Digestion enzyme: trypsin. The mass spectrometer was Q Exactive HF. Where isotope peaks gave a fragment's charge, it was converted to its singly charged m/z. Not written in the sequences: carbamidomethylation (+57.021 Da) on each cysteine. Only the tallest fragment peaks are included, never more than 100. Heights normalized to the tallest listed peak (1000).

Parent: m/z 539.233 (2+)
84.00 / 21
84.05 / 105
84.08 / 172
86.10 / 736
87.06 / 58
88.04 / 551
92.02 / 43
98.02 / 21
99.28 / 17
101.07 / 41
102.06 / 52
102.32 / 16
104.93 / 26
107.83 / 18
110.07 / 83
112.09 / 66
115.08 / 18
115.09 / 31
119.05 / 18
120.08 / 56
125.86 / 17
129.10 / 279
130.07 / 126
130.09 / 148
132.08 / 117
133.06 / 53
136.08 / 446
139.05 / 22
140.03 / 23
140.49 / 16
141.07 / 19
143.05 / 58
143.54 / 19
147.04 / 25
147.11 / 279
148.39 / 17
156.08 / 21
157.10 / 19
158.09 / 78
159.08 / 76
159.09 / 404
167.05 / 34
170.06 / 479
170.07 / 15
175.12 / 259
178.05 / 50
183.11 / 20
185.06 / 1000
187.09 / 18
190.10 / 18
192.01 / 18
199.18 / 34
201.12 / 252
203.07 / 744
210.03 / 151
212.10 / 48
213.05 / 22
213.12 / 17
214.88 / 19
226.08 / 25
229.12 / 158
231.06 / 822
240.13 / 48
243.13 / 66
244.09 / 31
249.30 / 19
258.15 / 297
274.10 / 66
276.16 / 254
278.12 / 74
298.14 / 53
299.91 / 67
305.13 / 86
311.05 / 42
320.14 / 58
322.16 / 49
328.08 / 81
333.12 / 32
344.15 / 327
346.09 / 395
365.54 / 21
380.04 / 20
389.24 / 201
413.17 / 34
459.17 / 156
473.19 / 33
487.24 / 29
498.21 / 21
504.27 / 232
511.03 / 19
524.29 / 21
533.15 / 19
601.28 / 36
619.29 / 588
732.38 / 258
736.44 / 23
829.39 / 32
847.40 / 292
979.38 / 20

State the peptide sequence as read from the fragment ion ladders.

From precursor m/z 539.233 and charge 2+, the neutral mass comes to 1076.451 Da.

y ions read from the C-terminal end; the starting point is water plus a proton (19.018):
y1 147.11: +128.09 = K
y2 276.16: +129.05 = E
y3 389.24: +113.08 = L/I
y4 504.27: +115.03 = D
y5 619.29: +115.02 = D
y6 732.38: +113.09 = L/I
y7 847.40: +115.02 = D
Delta (MH+ - last y): 230.06 = a mass that would fit D + D

The b ladder begins at 1.007 (a proton) and is read from the N-terminus:
b2 231.06: +230.05 = a mass that would fit D + D
b3 346.09: +115.03 = D
b4 459.17: +113.08 = L/I

From these steps alone: <gap 230.05>DLDDLEK. Read L as L or I.

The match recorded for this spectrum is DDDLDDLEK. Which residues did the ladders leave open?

230.05: DD, 230.054 by calculation
The peptide's calculated mass is 1076.451 Da.

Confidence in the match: 99%
Fragment ions: E-H2O immonium = 84.05; K-NH3 immonium = 84.08; L/I immonium = 86.10; a1 = 88.04; E immonium = 102.06; y1-H2O = 129.10; y1-NH3 = 130.09; y1 = 147.11; int(DL-CO) = 201.12; a2 = 203.07; b2-H2O = 213.05; int(DL) = 229.12; b2 = 231.06; int(LE) = 243.13; y2-H2O = 258.15; y2 = 276.16; b3-H2O = 328.08; int(DDL) = 344.15; b3 = 346.09; y3 = 389.24; b4 = 459.17; int(DDLE) = 473.19; y4-NH3 = 487.24; y4 = 504.27; y5-H2O = 601.28; y5 = 619.29; y6 = 732.38; y7-H2O = 829.39; y7 = 847.40